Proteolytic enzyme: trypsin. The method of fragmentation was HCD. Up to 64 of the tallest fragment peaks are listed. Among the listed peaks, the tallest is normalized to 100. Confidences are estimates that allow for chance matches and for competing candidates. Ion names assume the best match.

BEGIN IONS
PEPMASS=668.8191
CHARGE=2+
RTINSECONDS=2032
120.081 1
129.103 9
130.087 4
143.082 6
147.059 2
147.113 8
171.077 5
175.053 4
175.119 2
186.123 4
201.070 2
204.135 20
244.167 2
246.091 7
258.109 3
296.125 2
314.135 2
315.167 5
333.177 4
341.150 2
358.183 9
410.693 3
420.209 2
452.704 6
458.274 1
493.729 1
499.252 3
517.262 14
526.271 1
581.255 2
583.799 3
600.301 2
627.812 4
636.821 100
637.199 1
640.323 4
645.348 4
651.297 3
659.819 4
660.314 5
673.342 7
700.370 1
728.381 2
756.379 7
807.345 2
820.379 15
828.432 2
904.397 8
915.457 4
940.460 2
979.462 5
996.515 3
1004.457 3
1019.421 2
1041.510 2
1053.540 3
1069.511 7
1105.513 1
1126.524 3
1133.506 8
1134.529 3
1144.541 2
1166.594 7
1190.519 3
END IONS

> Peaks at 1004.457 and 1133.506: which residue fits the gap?
Peak-to-peak difference 129.049; matches glutamate (E), residue mass 129.043.

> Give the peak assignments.
120.08 immonium F; 129.10 y1-H2O; 130.09 y1-NH3; 147.11 y1; 186.12 y2-H2O; 204.14 y2; 296.13 PSE-H2O internal; 314.14 PSE internal; 315.17 y3-H2O; 333.18 y3; 358.18 b3; 410.69 b7^2+; 420.21 y4; 493.73 b9-H2O^2+; 499.25 y5-H2O; 517.26 y5; 526.27 b5; 600.30 y6-CH4SO; 636.82 p-CH4SO^2+; 645.35 a6; 659.82 p-H2O^2+; 673.34 b6; 756.38 b7-CH4SO; 820.38 b7; 915.46 y9-CH4SO; 940.46 b9-CH4SO; 979.46 y9; 1004.46 b9; 1069.51 b10-CH4SO; 1105.51 a10; 1126.52 b11-CH4SO; 1133.51 b10; 1190.52 b11

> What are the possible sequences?
SNRPAFM[Oxidation]PSEGK - firm, 99%